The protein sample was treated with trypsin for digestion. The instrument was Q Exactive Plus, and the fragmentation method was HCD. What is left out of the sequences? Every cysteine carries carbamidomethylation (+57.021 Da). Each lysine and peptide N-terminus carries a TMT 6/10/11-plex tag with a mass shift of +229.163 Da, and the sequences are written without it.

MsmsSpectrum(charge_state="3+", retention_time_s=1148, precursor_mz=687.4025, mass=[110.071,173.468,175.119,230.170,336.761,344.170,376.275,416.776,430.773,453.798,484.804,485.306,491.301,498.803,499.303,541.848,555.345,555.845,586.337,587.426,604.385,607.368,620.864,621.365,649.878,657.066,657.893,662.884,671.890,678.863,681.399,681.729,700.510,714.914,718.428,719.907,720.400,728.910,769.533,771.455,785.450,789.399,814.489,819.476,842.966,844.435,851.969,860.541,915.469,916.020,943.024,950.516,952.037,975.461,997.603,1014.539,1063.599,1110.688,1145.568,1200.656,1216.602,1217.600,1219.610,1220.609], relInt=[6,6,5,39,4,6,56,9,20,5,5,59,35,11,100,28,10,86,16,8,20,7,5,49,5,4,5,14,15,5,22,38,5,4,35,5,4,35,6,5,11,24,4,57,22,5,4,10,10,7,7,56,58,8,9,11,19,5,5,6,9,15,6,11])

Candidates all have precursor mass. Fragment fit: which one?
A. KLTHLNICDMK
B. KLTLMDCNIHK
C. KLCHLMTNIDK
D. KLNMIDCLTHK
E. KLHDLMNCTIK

C = KLCHLMTNIDK. The b and y ions that match come to 4 for A, 4 for B, 21 for C, 4 for D and 4 for E.

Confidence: confident, 99%
Fragment assignments: 110.071 (immonium H), 230.170 (tag ion), 376.275 (y1+), 430.773 (b3++), 491.301 (y2+), 499.303 (b4++), 555.845 (b5++), 587.426 (b1+), 604.385 (y3+), 621.365 (b6++), 662.884 (b7-H2O++), 671.890 (b7++), 681.399 (parent-H2O+++), 681.729 (parent-NH3+++), 700.510 (b2+), 718.428 (y4+), 719.907 (b8-H2O++), 720.400 (b8-NH3++), 728.910 (b8++), 785.450 (b9++), 819.476 (y5+), 842.966 (b10++), 860.541 (b3+), 950.516 (y6+), 997.603 (b4+), 1063.599 (y7+), 1110.688 (b5+), 1200.656 (y8+)
Apparently also in the isolation window: GIADSGNAVWR [z=2] - 175.119 (y1+), 586.337 (b4+), 789.399 (y7+), 844.435 (b7+), 915.469 (b8+), 975.461 (y9+), 1014.539 (b9+)